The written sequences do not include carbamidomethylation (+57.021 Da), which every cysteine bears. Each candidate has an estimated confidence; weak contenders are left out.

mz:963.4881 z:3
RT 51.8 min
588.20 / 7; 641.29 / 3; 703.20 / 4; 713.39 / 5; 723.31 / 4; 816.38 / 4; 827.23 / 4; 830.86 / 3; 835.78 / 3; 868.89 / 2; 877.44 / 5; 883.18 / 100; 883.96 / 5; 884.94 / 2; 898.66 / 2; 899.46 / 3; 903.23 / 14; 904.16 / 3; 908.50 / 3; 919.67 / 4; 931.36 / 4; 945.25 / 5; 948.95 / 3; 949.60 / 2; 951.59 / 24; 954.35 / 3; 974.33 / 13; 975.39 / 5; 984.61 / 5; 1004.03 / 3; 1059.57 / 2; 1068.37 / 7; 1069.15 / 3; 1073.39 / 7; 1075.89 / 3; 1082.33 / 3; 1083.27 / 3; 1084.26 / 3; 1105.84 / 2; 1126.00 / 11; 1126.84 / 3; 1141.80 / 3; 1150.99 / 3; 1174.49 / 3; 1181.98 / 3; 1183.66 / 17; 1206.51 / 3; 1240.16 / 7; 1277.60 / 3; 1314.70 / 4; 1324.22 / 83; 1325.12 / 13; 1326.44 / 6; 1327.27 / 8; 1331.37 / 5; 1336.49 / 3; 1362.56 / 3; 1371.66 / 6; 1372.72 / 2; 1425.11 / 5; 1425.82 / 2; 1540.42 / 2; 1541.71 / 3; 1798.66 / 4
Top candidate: QLPALDDEFAKDVDEEVASLDELKAK - 0.99
Calculated mass: 2887.4339 Da
Mass error: +3.0 ppm
Matched intensity: 65%
Bonds covered: 13 of 25
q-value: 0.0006
Protein: Trigger factor (tig, A0A2T5ILQ5)
Protein positions: 245-270
Taxon: Trichococcus patagoniensis
Order not fixed by the main ion series: Q1-L2, P3-A4, F9-K11, D12-E16, E22-K26
Peak annotations: y5 = 588.20, y6 = 703.20, y7 = 816.38, y15^2 = 830.86, y24^3 = 883.18, y8 = 903.23, y8 M+1 = 904.16, y9 = 974.33, y9 M+1 = 975.39, y18^2 = 1004.03, y19^2 = 1068.37, y10 = 1073.39, b10-18 = 1082.33, b10-17 = 1083.27, b10-17 M+1 = 1084.26, y20^2 = 1126.00, b21^2 = 1150.99, y21^2 = 1183.66, y22^2 = 1240.16, y24^2 = 1324.22, b12-17 = 1326.44, b24-18^2 or b24-17^2 = 1327.27, b16-17 = 1798.66

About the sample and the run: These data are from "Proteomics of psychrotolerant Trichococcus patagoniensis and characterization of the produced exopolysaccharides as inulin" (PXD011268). Origin (species): Trichococcus patagoniensis. The study examines cold adaptation in the psychrotolerant bacterium Trichococcus patagoniensis, which grows best at 30 °C but can grow below 0 °C and produces exopolysaccharide in the cold. Proteomes of cells grown at 0 °C and 30 °C were compared in quadruplicate cultures. Each sample was split into 4 gel slices, and the exopolysaccharide was characterised. Protease used: trypsin. Setup: LTQ Orbitrap, CID. Fragments were measured at unit resolution, so match them within 0.5 m/z.